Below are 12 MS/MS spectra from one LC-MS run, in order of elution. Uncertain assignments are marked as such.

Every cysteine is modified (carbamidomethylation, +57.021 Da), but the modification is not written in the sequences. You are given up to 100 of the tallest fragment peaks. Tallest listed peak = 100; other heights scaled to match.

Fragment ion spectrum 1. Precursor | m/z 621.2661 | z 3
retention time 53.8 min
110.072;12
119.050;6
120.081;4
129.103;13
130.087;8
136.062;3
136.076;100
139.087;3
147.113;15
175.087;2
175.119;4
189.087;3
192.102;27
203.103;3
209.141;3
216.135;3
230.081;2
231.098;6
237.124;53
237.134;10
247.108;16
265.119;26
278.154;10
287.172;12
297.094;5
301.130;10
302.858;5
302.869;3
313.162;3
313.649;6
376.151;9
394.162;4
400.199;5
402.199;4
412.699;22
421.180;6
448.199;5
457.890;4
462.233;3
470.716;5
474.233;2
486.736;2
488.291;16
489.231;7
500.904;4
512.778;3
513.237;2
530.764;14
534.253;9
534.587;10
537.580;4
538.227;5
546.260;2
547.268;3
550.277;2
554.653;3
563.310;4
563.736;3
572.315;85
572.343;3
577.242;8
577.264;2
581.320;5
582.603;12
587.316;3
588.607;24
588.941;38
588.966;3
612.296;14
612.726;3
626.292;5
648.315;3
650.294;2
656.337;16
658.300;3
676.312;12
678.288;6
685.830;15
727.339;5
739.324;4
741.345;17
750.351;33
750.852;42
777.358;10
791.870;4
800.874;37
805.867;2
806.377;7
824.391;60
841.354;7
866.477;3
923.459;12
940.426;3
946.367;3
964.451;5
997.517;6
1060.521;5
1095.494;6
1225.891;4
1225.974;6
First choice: YTEFYHVPTHSDAS[Phospho]K [good]
Share of listed intensity explained: 65% | Backbone bonds with an ion: 6 of 14 | Precursor neutral mass: 1860.776 Da
Marked peaks:
m/z 147.113: y1
m/z 265.119: b2
m/z 394.162: b3
m/z 841.354: b6
m/z 421.180: b6²⁺
m/z 940.426: b7
m/z 470.716: b7²⁺
m/z 739.324: b12²⁺
m/z 129.103: y1-H2O
m/z 130.087: y1-NH3
m/z 216.135: y2-H3PO4
m/z 287.172: y3-H3PO4
m/z 402.199: y4-H3PO4
m/z 489.231: y5-H3PO4
m/z 626.292: y6-H3PO4
m/z 313.649: y6-H3PO4²⁺
m/z 727.339: y7-H3PO4
m/z 824.391: y8-H3PO4
m/z 412.699: y8-H3PO4²⁺
m/z 923.459: y9-H3PO4
m/z 462.233: y9-H3PO4²⁺
m/z 1060.521: y10-H3PO4
m/z 530.764: y10-H3PO4²⁺
m/z 612.296: y11-H3PO4²⁺
m/z 685.830: y12-H3PO4²⁺
m/z 750.351: y13-H3PO4²⁺
m/z 800.874: y14-H3PO4²⁺
m/z 247.108: b2-H2O
m/z 376.151: b3-H2O
m/z 237.124: a2
m/z 588.607: p-H3PO4³⁺
m/z 203.103: TE-CO internal
m/z 209.141: HV-CO internal
m/z 231.098: TE internal
m/z 237.134: HV internal
m/z 301.130: YH internal
m/z 400.199: YHV internal
m/z 448.199: FYH internal
m/z 538.227: PTHSD internal
m/z 547.268: FYHV internal
m/z 577.242: EFYH internal
m/z 110.072: imm H
m/z 120.081: imm F
m/z 136.076: imm Y
m/z 588.941: p-H3PO4³⁺ iso1
m/z 750.852: y13-H3PO4²⁺ iso1

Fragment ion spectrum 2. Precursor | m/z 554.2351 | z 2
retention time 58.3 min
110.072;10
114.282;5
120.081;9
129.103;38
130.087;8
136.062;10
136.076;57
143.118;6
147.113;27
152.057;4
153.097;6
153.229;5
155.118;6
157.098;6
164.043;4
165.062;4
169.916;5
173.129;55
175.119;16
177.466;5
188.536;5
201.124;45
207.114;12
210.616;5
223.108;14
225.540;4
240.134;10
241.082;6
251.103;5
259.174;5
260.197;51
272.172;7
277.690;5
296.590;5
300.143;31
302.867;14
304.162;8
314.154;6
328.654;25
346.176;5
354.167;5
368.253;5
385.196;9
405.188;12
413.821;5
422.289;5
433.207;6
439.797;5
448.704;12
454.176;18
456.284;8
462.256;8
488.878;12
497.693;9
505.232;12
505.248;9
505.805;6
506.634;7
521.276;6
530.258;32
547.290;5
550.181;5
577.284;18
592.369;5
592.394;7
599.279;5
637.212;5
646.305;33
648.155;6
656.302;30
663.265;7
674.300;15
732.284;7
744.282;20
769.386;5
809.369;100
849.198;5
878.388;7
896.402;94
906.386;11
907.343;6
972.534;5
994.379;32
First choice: LSYS[Phospho]DSDLK [firm]
Share of listed intensity explained: 58% | Backbone bonds with an ion: 7 of 8 | Precursor neutral mass: 1106.456 Da
Marked peaks:
m/z 147.113: y1
m/z 260.197: y2
m/z 462.256: y4
m/z 577.284: y5
m/z 744.282: y6
m/z 907.343: y7
m/z 454.176: y7²⁺
m/z 994.379: y8
m/z 497.693: y8²⁺
m/z 201.124: b2
m/z 129.103: y1-H2O
m/z 130.087: y1-NH3
m/z 646.305: y6-H3PO4
m/z 809.369: y7-H3PO4
m/z 405.188: y7-H3PO4²⁺
m/z 896.402: y8-H3PO4
m/z 448.704: y8-H3PO4²⁺
m/z 346.176: b3-H2O
m/z 433.207: b4-H3PO4
m/z 173.129: a2
m/z 505.248: p-H3PO4²⁺
m/z 223.108: SY-CO internal
m/z 251.103: SY internal
m/z 136.076: imm Y

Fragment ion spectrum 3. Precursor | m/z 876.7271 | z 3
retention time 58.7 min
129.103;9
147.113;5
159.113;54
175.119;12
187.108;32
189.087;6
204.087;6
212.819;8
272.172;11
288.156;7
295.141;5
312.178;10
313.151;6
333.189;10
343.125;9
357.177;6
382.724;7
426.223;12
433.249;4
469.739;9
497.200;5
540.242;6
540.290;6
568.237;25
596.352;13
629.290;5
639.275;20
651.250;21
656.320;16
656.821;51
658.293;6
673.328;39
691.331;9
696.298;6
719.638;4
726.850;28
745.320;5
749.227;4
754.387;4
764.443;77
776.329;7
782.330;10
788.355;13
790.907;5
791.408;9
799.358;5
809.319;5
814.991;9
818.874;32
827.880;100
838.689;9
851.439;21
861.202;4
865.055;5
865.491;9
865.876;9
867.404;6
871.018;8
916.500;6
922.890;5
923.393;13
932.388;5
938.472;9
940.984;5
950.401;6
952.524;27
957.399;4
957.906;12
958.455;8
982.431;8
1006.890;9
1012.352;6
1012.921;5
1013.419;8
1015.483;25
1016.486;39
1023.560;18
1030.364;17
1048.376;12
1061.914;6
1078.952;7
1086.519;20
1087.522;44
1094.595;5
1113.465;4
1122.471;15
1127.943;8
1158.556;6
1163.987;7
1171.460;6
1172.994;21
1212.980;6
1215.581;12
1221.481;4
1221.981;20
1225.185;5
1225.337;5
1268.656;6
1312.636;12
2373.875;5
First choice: NHDS[Phospho]SQPTTPSQSSAASTPAPNLPR [tentative]; else NHDSS[Phospho]QPTTPSQSSAASTPAPNLPR [tentative]
Precursor neutral mass: 2627.159 Da
Marked peaks under the best match:
m/z 175.119: y1
m/z 272.172: y2
m/z 596.352: y5
m/z 764.443: y7
m/z 382.724: y7²⁺
m/z 865.491: y8
m/z 433.249: y8²⁺
m/z 952.524: y9
m/z 1023.560: y10
m/z 1094.595: y11
m/z 1268.656: y13
m/z 790.907: y16²⁺
m/z 749.227: b6
m/z 1048.376: b9
m/z 1122.471: b22²⁺
m/z 651.250: b6-H3PO4
m/z 950.401: b9-H3PO4
m/z 1030.364: b9-H2O
m/z 1113.465: b22-H2O²⁺
m/z 295.141: SQP-H2O internal
m/z 313.151: SQP internal
m/z 357.177: ASTP internal
m/z 791.408: y16²⁺ iso1

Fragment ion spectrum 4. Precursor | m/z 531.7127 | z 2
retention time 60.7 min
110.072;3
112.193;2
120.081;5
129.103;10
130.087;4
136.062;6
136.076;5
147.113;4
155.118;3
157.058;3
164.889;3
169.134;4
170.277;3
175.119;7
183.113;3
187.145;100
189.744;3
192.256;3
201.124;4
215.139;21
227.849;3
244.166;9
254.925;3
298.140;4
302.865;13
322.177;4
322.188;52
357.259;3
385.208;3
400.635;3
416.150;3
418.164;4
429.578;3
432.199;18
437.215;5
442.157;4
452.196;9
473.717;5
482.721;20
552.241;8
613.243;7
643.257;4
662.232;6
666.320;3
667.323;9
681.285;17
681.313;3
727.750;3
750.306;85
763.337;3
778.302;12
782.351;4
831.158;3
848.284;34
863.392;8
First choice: TLS[Phospho]EDDFR [firm]
Share of listed intensity explained: 67% | Backbone bonds with an ion: 6 of 7 | Precursor neutral mass: 1061.411 Da
Marked peaks:
m/z 175.119: y1
m/z 322.188: y2
m/z 437.215: y3
m/z 552.241: y4
m/z 681.285: y5
m/z 848.284: y6
m/z 215.139: b2
m/z 750.306: y6-H3PO4
m/z 863.392: y7-H3PO4
m/z 432.199: y7-H3PO4²⁺
m/z 643.257: b6-H3PO4
m/z 187.145: a2
m/z 482.721: p-H3PO4²⁺
m/z 120.081: imm F

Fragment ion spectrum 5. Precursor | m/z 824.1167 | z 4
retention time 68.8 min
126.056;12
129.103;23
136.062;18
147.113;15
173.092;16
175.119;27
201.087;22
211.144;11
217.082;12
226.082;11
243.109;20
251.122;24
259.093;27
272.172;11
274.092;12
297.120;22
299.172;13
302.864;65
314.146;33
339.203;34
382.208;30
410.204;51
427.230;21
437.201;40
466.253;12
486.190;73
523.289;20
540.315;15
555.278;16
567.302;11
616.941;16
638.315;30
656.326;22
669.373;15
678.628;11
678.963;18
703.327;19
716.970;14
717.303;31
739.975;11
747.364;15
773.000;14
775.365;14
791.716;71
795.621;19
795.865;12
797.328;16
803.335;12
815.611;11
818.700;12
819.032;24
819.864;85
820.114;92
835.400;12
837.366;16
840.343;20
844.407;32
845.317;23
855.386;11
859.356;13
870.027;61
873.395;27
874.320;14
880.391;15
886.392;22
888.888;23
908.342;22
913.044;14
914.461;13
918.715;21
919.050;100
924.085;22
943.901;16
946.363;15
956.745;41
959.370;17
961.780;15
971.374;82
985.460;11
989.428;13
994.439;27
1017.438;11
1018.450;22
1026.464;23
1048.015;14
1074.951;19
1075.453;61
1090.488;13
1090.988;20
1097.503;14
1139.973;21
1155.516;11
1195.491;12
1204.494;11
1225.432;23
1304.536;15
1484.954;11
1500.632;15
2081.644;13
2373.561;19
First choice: QNALLFAEEEDGEAGAEDKRS[Phospho]QEETPGHR [fair]; else QNALLFAEEEDGEAGAEDKRSQEET[Phospho]PGHR [speculative]
Precursor neutral mass: 3292.438 Da
Marked peaks under the best match:
m/z 175.119: y1
m/z 466.253: y4
m/z 567.302: y5
m/z 888.888: y15²⁺
m/z 1017.438: y18²⁺
m/z 678.628: y18³⁺
m/z 1074.951: y19²⁺
m/z 716.970: y19³⁺
m/z 918.715: y24³⁺
m/z 243.109: b2
m/z 314.146: b3
m/z 427.230: b4
m/z 540.315: b5
m/z 1090.488: y20-H3PO4²⁺
m/z 1195.491: y21-NH3²⁺
m/z 226.082: b2-NH3
m/z 297.120: b3-NH3
m/z 410.204: b4-NH3
m/z 523.289: b5-NH3
m/z 669.373: b6-H2O
m/z 819.864: p-NH3⁴⁺
m/z 299.172: NAL internal
m/z 678.963: y18³⁺ iso1
m/z 717.303: y19³⁺ iso1
m/z 820.114: p-NH3⁴⁺ iso1
m/z 1090.988: y20-H3PO4²⁺ iso1

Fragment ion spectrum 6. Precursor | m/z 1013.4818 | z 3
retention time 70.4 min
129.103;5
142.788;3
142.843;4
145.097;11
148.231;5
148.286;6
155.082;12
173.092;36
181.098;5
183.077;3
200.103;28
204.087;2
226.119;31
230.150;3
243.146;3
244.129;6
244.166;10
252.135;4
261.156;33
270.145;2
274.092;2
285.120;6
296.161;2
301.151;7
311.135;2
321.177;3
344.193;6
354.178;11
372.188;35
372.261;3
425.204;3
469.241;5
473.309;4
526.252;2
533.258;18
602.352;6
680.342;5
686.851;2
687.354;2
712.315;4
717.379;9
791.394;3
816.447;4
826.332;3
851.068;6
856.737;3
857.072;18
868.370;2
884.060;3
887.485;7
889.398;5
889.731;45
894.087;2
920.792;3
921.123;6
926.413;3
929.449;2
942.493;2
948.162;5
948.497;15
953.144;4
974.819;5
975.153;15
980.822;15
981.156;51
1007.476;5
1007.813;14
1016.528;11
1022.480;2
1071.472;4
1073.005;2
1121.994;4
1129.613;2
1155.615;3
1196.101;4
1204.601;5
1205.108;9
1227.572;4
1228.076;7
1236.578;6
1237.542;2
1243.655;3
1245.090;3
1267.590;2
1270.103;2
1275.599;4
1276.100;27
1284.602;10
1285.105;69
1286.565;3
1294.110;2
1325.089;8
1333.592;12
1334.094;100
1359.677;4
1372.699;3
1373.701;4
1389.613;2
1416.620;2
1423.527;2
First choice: T[Phospho]PALS[Phospho]PQRPLTTQQPQSGTLKDPDSSK [tentative]; else TPALS[Phospho]PQRPLTT[Phospho]QQPQSGTLKDPDSSK [speculative]; else TPALS[Phospho]PQRPLT[Phospho]TQQPQSGTLKDPDSSK [speculative]; else T[Phospho]PALSPQRPLTT[Phospho]QQPQSGTLKDPDSSK [speculative]
Precursor neutral mass: 3037.424 Da
Marked peaks under the best match:
m/z 321.177: y3
m/z 533.258: y5
m/z 1359.677: y13
m/z 680.342: y13²⁺
m/z 920.792: y25³⁺
m/z 953.144: y26³⁺
m/z 129.103: y1-H2O
m/z 181.098: b2-H3PO4
m/z 252.135: b3-H3PO4
m/z 791.394: b14-H3PO4²⁺
m/z 1204.601: b22-H3PO4²⁺
m/z 1245.090: b22-NH3²⁺
m/z 980.822: p-H3PO4³⁺
m/z 1007.476: p-H2O³⁺
m/z 1007.813: p-NH3³⁺
m/z 921.123: y25³⁺ iso1
m/z 1205.108: b22-H3PO4²⁺ iso1

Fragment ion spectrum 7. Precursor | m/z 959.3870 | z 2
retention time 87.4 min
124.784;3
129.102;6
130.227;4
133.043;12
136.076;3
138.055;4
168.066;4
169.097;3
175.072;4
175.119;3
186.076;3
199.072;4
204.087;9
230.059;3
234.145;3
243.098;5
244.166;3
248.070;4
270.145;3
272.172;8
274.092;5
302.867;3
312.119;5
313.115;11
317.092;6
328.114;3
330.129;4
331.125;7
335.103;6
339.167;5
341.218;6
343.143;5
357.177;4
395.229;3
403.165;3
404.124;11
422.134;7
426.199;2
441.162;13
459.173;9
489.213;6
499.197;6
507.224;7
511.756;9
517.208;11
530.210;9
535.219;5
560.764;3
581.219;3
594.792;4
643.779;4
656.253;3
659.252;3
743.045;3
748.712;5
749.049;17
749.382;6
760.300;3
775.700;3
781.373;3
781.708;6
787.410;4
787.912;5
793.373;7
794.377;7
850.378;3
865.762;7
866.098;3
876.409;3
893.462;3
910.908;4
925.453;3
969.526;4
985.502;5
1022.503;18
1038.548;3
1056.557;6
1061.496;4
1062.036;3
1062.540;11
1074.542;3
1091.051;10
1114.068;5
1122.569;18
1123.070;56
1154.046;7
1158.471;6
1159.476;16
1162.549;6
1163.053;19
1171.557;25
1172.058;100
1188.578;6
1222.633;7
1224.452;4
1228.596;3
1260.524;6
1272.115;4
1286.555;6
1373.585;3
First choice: [Acetyl]-AESEAETPST[Phospho]PGEFESK [fair]; else [Acetyl]-AESEAETPS[Phospho]TPGEFESK [speculative]
Precursor neutral mass: 1916.759 Da
Marked peaks under the best match:
m/z 234.145: y2
m/z 793.373: y7
m/z 1158.471: y10
m/z 243.098: b2
m/z 330.129: b3
m/z 459.173: b4
m/z 530.210: b5
m/z 659.252: b6
m/z 760.300: b7
m/z 129.102: y1-H2O
m/z 876.409: y8-H3PO4
m/z 312.119: b3-H2O
m/z 441.162: b4-H2O
m/z 794.377: y7 iso1

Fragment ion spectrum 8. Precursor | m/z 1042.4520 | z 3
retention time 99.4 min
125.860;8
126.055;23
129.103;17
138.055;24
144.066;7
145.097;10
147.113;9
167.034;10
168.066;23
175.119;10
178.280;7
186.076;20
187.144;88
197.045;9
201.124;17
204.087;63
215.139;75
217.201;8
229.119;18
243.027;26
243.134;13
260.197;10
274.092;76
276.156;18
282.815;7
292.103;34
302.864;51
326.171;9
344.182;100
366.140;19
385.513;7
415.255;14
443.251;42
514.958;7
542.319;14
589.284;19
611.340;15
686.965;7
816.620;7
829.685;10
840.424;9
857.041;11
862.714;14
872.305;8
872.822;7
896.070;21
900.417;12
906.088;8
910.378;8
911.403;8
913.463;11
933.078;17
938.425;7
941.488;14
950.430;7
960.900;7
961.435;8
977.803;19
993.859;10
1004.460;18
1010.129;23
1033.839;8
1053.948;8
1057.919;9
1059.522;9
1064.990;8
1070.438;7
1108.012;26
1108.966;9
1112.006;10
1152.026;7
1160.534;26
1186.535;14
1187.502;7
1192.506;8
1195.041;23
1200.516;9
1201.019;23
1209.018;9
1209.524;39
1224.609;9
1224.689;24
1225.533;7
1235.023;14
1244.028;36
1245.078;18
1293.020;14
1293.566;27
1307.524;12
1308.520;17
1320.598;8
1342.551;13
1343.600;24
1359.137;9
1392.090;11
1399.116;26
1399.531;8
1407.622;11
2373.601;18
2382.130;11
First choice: TLEVVSPSQSVTGSAGHT[Phospho]PYYQS[Phospho]PTDEK [speculative]; else TLEVVS[Phospho]PSQSVTGSAGHTPYYQS[Phospho]PTDEK [speculative]; else TLEVVS[Phospho]PSQSVTGSAGHTPYY[Phospho]QSPTDEK [speculative]; else TLEVVS[Phospho]PSQSVTGSAGHTPY[Phospho]YQSPTDEK [speculative]
Precursor neutral mass: 3124.334 Da
Marked peaks under the best match:
m/z 147.113: y1
m/z 276.156: y2
m/z 589.284: y5
m/z 1307.524: y10
m/z 215.139: b2
m/z 344.182: b3
m/z 443.251: b4
m/z 542.319: b5
m/z 941.488: b9
m/z 129.103: y1-H2O
m/z 326.171: b3-H2O
m/z 611.340: b6-H2O
m/z 187.144: a2
m/z 415.255: a4
m/z 1308.520: y10 iso1

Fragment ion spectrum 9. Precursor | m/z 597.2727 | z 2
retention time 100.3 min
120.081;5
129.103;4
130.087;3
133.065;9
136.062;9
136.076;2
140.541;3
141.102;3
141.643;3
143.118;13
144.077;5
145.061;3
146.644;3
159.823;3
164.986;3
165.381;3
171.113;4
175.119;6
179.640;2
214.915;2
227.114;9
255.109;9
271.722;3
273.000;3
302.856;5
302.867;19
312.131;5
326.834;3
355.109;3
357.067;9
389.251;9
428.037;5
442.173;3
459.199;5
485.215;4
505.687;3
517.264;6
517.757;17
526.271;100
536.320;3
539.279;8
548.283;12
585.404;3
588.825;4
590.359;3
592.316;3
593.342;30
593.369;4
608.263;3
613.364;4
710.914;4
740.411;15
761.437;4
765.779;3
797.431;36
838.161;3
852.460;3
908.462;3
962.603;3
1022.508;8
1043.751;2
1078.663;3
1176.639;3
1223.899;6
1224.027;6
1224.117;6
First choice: TS[Phospho]QGFGFTLR [tentative]; else T[Phospho]SQGFGFTLR [tentative]
Precursor neutral mass: 1192.531 Da
Marked peaks under the best match:
m/z 175.119: y1
m/z 389.251: y3
m/z 536.320: y4
m/z 593.342: y5
m/z 740.411: y6
m/z 797.431: y7
m/z 908.462: y8-NH3
m/z 548.283: p-H3PO4²⁺
m/z 120.081: imm F

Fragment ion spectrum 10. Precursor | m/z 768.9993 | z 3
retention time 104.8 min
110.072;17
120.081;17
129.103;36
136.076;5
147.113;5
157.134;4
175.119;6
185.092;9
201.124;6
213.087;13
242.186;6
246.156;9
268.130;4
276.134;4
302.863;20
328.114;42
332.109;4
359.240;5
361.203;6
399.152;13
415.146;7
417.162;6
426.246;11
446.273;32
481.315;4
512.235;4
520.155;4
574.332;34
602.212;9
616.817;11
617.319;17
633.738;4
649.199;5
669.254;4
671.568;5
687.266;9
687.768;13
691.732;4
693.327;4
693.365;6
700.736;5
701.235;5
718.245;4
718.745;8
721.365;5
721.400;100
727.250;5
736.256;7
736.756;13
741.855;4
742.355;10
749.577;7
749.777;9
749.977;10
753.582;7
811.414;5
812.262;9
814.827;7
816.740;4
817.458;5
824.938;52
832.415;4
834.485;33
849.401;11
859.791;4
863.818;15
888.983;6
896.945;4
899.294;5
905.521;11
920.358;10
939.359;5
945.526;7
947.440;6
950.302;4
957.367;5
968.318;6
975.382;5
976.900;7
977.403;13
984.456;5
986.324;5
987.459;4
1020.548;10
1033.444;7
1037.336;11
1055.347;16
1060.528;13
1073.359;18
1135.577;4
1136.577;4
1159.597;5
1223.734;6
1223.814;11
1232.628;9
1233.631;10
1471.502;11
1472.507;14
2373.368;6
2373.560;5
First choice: SGS[Phospho]AHEYSSSPDDAIFQSLAR [fair]; else S[Phospho]GSAHEYSSSPDDAIFQSLAR [speculative]
Precursor neutral mass: 2303.976 Da
Marked peaks under the best match:
m/z 175.119: y1
m/z 246.156: y2
m/z 359.240: y3
m/z 446.273: y4
m/z 574.332: y5
m/z 721.400: y6
m/z 361.203: y6²⁺
m/z 834.485: y7
m/z 905.521: y8
m/z 1020.548: y9
m/z 1135.577: y10
m/z 1232.628: y11
m/z 616.817: y11²⁺
m/z 520.155: b5
m/z 649.199: b6
m/z 812.262: b7
m/z 899.294: b8
m/z 986.324: b9
m/z 1073.359: b10
m/z 700.736: b13²⁺
m/z 1471.502: b14
m/z 736.256: b14²⁺
m/z 817.458: y7-NH3
m/z 968.318: b9-H2O
m/z 975.382: b10-H3PO4
m/z 1055.347: b10-H2O
m/z 691.732: b13-H2O²⁺
m/z 687.266: b14-H3PO4²⁺
m/z 727.250: b14-H2O²⁺
m/z 185.092: SP internal
m/z 201.124: SL internal
m/z 213.087: PD internal
m/z 276.134: FQ internal
m/z 328.114: PDD internal
m/z 399.152: PDDA internal
m/z 415.146: SPDD internal
m/z 512.235: PDDAI internal
m/z 110.072: imm H
m/z 120.081: imm F
m/z 136.076: imm Y
m/z 617.319: y11²⁺ iso1
m/z 687.768: b14-H3PO4²⁺ iso1
m/z 701.235: b13²⁺ iso1
m/z 1136.577: y10 iso1
m/z 1233.631: y11 iso1
m/z 1472.507: b14 iso1

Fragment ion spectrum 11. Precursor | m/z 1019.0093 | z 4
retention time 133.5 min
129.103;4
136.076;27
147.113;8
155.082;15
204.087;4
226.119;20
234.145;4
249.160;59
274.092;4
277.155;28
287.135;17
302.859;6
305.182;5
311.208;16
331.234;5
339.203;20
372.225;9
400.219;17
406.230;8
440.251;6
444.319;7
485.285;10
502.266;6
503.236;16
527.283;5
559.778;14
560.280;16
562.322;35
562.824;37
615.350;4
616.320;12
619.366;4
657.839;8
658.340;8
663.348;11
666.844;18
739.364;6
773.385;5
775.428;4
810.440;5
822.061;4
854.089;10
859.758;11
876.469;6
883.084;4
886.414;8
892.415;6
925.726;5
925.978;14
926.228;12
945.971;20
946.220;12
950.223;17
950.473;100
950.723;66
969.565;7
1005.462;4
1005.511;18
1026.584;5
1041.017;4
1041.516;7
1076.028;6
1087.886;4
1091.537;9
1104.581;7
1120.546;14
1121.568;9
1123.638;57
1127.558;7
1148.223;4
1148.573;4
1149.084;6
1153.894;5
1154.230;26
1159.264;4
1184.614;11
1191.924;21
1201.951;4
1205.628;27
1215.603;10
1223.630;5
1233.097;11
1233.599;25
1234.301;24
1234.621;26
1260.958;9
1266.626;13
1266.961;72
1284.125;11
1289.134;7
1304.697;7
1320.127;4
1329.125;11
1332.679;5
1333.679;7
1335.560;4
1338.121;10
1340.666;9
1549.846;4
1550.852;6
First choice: YLPGAITSPDEHILTPDSSFSKS[Phospho]PESLPGPALEDIAIK [speculative]; else YLPGAITSPDEHILTPDSS[Phospho]FSKSPESLPGPALEDIAIK [speculative]; else YLPGAITSPDEHILTPDS[Phospho]SFSKSPESLPGPALEDIAIK [speculative]; else YLPGAITSPDEHILTPDSSFS[Phospho]KSPESLPGPALEDIAIK [speculative]
Precursor neutral mass: 4072.008 Da
Marked peaks under the best match:
m/z 147.113: y1
m/z 331.234: y3
m/z 444.319: y4
m/z 969.565: y9
m/z 485.285: y9²⁺
m/z 1026.584: y10
m/z 1123.638: y11
m/z 562.322: y11²⁺
m/z 1549.846: y15
m/z 775.428: y15²⁺
m/z 1233.097: y23²⁺
m/z 277.155: b2
m/z 502.266: b5
m/z 615.350: b6
m/z 129.103: y1-H2O
m/z 249.160: a2
m/z 226.119: PGA internal
m/z 339.203: LPGA internal
m/z 440.251: PGAIT internal
m/z 527.283: PGAITS internal
m/z 136.076: imm Y
m/z 562.824: y11²⁺ iso1
m/z 1233.599: y23²⁺ iso1
m/z 1550.852: y15 iso1

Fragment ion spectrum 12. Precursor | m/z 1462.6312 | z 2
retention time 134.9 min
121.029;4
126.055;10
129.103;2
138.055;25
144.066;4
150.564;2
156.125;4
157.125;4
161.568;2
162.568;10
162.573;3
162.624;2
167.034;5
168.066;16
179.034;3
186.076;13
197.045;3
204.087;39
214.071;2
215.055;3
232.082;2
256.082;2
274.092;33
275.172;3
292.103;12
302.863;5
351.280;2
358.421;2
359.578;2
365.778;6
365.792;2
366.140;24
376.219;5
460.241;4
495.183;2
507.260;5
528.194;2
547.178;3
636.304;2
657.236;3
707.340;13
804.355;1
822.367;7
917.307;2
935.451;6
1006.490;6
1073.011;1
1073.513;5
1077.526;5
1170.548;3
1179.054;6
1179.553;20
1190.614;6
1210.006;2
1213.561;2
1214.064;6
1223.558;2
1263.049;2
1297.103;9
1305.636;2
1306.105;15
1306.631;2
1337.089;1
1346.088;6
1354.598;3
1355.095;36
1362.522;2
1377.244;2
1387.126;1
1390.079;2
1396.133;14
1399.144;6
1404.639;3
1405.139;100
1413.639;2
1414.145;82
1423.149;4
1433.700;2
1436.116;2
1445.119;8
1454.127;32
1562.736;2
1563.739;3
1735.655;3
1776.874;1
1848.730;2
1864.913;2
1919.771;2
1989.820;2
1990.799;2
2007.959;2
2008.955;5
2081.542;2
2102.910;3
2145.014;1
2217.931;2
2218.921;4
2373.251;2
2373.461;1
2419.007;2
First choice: S[Phospho]EPSSPDHGSSTIEQDLAALDAEMTQK [fair]; else SEPSS[Phospho]PDHGSSTIEQDLAALDAEMTQK [speculative]
Precursor neutral mass: 2923.248 Da
Marked peaks under the best match:
m/z 275.172: y2
m/z 376.219: y3
m/z 507.260: y4
m/z 636.304: y5
m/z 707.340: y6
m/z 822.367: y7
m/z 935.451: y8
m/z 1006.490: y9
m/z 1077.526: y10
m/z 1190.614: y11
m/z 1305.636: y12
m/z 1433.700: y13
m/z 1562.736: y14
m/z 1776.874: y16
m/z 2007.959: y19
m/z 2145.014: y20
m/z 1073.011: y20²⁺
m/z 1179.054: y22²⁺
m/z 917.307: b8
m/z 1362.522: b13
m/z 1989.820: b19
m/z 2102.910: b20
m/z 2217.931: b21
m/z 129.103: y1-H2O
m/z 804.355: y7-H2O
m/z 1170.548: y22-NH3²⁺
m/z 1213.561: y23-H2O²⁺
m/z 1214.064: y23-NH3²⁺
m/z 1306.105: y25-NH3²⁺
m/z 1413.639: p-H3PO4²⁺
m/z 1454.127: p-NH3²⁺
m/z 1306.631: y12 iso1
m/z 1563.739: y14 iso1
m/z 2008.955: y19 iso1
m/z 2218.921: b21 iso1

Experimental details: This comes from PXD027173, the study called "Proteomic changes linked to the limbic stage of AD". The biological source of the sample is Homo sapiens. Conditions of this sample: material: brain tissue, entorhinal cortex; clinical group: Alzheimer's disease (Braak stage III-IV); extract: Fe(III)-IMAC phosphopeptide enrichment. Protease used: trypsin. Precursors were fragmented using HCD; instrument: Q Exactive HF.